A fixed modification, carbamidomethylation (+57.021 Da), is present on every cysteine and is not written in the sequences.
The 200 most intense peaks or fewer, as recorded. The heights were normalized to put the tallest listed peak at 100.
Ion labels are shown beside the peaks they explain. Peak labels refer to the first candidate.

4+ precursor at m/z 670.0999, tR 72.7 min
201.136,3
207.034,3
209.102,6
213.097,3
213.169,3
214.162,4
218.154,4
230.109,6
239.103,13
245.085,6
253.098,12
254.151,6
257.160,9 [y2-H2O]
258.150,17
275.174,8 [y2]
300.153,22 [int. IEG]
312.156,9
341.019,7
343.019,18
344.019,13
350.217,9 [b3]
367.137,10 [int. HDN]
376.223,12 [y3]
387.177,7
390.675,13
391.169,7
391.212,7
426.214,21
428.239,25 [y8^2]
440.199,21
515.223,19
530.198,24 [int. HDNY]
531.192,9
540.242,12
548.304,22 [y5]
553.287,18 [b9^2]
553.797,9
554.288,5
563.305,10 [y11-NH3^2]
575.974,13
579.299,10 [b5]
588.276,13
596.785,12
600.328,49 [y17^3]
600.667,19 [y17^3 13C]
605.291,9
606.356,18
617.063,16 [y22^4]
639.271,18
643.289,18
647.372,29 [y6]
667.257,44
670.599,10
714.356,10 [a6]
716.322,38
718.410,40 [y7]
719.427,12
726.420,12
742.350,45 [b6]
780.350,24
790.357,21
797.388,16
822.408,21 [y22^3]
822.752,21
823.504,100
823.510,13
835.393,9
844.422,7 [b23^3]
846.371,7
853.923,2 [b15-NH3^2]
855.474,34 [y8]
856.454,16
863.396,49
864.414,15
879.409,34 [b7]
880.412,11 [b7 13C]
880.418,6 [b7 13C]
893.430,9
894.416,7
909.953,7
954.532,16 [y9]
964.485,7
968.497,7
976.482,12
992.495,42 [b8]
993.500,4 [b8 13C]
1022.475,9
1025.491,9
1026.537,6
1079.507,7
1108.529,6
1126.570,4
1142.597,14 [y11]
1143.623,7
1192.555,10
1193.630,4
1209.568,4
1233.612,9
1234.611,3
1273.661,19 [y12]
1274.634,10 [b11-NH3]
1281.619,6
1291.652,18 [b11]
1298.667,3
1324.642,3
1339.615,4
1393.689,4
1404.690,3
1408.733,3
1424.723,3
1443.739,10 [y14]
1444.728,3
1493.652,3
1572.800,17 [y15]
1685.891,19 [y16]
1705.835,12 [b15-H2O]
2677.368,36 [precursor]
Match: VIHDNYHIIEGLMSTVHAVTATQK 99%
Modified residues: none; Elemental formula: C118H189N33O36S; Calculated monoisotopic mass: 2676.3694 Da; Precursor mass error: +0.4 ppm; Cleavages seen: 19 of 23; Observed mass: 2676.370 Da; Residues whose order the peaks leave open: V1-I2, D4-N5, S14-T15, T20-A21

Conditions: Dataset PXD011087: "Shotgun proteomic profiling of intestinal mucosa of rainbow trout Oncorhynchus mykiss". The sample derives from Oncorhynchus mykiss. The sample: material: posterior intestinal mucosa; treatment: mock exposure (sterile tryptic soya broth); time: 3 days post exposure; extract: FASP tryptic digest. For digestion, trypsin was used. Analysis was carried out on TripleTOF 5600.